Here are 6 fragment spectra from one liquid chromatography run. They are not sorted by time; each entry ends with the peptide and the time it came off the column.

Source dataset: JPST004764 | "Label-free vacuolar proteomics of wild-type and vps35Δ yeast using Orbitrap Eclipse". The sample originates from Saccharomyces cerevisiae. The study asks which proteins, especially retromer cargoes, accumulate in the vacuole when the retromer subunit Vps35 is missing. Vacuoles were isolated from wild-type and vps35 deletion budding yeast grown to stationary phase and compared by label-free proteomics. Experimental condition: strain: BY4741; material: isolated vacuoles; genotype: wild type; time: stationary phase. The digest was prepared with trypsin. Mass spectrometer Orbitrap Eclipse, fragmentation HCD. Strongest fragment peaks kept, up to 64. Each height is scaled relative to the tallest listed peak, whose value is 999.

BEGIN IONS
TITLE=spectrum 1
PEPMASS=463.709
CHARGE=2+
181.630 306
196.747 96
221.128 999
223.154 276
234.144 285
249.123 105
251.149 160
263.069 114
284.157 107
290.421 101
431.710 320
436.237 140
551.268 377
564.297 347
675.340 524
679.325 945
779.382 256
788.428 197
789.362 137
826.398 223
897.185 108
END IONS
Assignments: 234.14 -> y2, 436.24 -> y4, 551.27 -> y5, 779.38 -> y7, 263.07 -> b2, 431.71 -> parent-64^2
Proposed sequence: M[+15.9949]DLDTTSK
Confidence in the match: 0.99
Eluted at 6.8 min

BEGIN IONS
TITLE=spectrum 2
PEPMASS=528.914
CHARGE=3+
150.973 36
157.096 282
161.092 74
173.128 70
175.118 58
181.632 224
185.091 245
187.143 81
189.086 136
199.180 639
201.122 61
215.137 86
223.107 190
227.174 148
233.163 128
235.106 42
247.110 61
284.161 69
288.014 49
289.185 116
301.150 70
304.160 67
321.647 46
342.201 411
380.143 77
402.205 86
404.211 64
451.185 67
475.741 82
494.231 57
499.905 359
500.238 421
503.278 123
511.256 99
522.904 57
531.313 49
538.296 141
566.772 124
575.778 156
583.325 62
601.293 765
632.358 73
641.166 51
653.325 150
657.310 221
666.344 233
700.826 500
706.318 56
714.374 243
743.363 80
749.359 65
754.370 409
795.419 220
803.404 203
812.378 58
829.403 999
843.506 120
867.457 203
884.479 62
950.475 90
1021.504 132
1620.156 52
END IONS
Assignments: 289.19 -> y3, 404.21 -> y4, 503.28 -> y5, 666.34 -> y6, 803.40 -> y7, 402.21 -> y7^2, 950.48 -> y8, 475.74 -> y8^2, 1021.50 -> y9, 511.26 -> y9^2, 575.78 -> y10^2, 657.31 -> y11^2, 700.83 -> y12^2, 749.36 -> y13^2, 499.91 -> y13^3, 185.09 -> b2, 201.12 -> y2-17, 566.77 -> y10-18^2, 157.10 -> a2, 522.90 -> parent-18^3, 380.14 -> internal SYE, 500.24 -> y13^3 13C
Proposed sequence: SPSYEAFHYVDAAK
Confidence in the match: 0.99
Eluted at 31.1 min

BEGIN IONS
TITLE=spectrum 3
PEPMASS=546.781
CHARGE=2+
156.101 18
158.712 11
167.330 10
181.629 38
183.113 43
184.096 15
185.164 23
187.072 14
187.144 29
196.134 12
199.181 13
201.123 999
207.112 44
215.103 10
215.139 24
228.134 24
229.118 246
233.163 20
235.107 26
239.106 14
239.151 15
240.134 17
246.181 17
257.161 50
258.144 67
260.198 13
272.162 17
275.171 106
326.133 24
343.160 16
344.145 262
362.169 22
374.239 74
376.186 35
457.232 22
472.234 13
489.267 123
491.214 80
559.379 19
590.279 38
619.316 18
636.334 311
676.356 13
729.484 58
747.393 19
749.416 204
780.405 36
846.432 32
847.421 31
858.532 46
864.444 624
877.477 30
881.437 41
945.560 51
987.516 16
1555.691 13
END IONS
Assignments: 275.17 -> y2, 374.24 -> y3, 489.27 -> y4, 636.33 -> y5, 749.42 -> y6, 864.44 -> y7, 229.12 -> b2, 344.15 -> b3, 457.23 -> b4, 257.16 -> y2-18, 258.14 -> y2-17, 472.23 -> y4-17, 846.43 -> y7-18, 847.42 -> y7-17, 326.13 -> b3-18, 201.12 -> a2, 215.10 -> internal DV, 228.13 -> internal VQ, 343.16 -> internal DVQ, 362.17 -> internal FDV, 376.19 -> internal DLF, 491.21 -> internal DLFD
Proposed sequence: DLDLFDVQK
Confidence in the match: 0.99
Eluted at 51.1 min

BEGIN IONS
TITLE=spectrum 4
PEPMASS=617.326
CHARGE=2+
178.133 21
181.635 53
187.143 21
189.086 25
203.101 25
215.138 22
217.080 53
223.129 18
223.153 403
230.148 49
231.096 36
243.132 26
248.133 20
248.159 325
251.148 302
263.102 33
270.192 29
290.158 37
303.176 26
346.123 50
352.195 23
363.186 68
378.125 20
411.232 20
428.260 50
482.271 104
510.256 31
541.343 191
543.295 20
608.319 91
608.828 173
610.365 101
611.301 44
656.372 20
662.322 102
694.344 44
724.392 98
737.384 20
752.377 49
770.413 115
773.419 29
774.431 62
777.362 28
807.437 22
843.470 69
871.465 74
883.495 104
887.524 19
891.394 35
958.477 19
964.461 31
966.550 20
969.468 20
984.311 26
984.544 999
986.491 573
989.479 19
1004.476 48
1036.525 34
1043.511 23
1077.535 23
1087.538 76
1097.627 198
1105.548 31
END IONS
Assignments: 248.16 -> y2, 363.19 -> y3, 510.26 -> y4, 752.38 -> y6, 964.46 -> y8, 1077.54 -> y9, 270.19 -> b2, 482.27 -> b4, 724.39 -> b6, 871.47 -> b7, 986.49 -> b8, 1087.54 -> b9, 230.15 -> y2-18, 969.47 -> b8-17, 843.47 -> a7, 608.32 -> parent-18^2
Proposed sequence: RIPDELFDTK
Confidence in the match: 0.99
Eluted at 32.4 min

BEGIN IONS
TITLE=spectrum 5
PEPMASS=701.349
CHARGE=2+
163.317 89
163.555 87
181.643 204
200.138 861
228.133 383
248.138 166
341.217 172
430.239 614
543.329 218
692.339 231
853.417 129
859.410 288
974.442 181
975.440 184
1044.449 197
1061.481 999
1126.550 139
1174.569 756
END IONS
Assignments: 430.24 -> y4, 543.33 -> y5, 859.41 -> y8, 974.44 -> y9, 1061.48 -> y10, 1174.57 -> y11, 228.13 -> b2, 341.22 -> b3, 1044.45 -> y10-17, 200.14 -> a2, 692.34 -> parent-18^2, 975.44 -> y9 13C
Proposed sequence: NILSDNSDIPSAR
Confidence in the match: 0.99
Eluted at 32.2 min

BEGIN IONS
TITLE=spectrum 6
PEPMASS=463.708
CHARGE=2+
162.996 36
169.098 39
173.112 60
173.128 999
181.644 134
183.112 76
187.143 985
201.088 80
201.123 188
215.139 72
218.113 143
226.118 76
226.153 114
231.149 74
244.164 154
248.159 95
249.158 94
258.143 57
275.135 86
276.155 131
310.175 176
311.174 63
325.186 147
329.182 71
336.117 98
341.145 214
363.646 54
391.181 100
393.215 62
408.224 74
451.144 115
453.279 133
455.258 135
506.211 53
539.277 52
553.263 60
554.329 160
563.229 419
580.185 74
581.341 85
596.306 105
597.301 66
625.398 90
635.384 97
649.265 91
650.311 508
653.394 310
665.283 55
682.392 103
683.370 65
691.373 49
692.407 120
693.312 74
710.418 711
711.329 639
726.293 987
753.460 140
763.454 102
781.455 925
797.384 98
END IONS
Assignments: 276.16 -> y2, 391.18 -> y3, 506.21 -> y4, 563.23 -> y5, 726.29 -> y6, 363.65 -> y6^2, 201.12 -> b2, 258.14 -> y2-18, 183.11 -> b2-18, 173.13 -> a2, 336.12 -> internal YGD, 451.14 -> internal YGDD
Proposed sequence: SLYGDDEK
Confidence in the match: 0.99
Eluted at 10.8 min